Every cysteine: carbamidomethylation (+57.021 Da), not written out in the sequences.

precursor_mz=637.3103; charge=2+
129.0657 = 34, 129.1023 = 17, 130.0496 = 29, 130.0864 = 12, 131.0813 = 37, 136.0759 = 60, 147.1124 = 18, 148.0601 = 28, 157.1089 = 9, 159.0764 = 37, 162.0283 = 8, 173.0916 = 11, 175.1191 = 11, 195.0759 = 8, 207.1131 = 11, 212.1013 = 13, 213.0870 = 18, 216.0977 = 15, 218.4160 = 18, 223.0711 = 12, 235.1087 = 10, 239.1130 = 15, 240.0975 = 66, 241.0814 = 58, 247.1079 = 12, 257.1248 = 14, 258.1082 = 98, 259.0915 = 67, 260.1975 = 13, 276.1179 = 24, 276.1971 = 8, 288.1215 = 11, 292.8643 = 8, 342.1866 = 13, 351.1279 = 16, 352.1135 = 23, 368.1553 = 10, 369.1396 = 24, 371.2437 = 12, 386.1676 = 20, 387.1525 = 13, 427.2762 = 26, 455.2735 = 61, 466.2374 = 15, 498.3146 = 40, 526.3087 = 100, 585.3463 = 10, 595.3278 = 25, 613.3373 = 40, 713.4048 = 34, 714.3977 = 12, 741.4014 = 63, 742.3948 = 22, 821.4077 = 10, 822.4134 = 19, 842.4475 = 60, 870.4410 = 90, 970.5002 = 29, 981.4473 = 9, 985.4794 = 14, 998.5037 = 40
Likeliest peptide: RNALASQEQQE (99%)
Elemental formula: C50H84N18O21 | Mass error: +0.2 ppm | Intensity explained: 61% | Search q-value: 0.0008 | Protein match: Ribosomal protein L19 (KXV57_007576, A0A9P8NFB3) | Protein positions: 2854-2864 | Precursor neutral mass: 1272.606 Da | Order not shown by the fragments: R1-A3
Marked peaks: y1-H2O = 130.0496, internal AS-CO = 131.0813, y1 = 148.0601, internal AS = 159.0764, internal SQ = 216.0977, internal QQ = 257.1248, y2-H2O = 258.1082, y2-NH3 = 259.0915, y2 = 276.1179, b3 = 342.1866, y3-H2O = 386.1676, y3-NH3 = 387.1525, a4 = 427.2762, b4 = 455.2735, a5 = 498.3146, b5 = 526.3087, a6 = 585.3463, b6-H2O = 595.3278, b6 = 613.3373, a7 = 713.4048, b7 = 741.4014, a8 = 842.4475, b8 = 870.4410, a9 = 970.5002, b9 = 998.5037

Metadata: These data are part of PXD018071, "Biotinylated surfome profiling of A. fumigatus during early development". Source organism: Aspergillus fumigatus CEA10. Sample conditions: strain: CEA10; extract: SDS buffer extract. Protein cleavage by trypsin. The measurements were made on Q Exactive HF.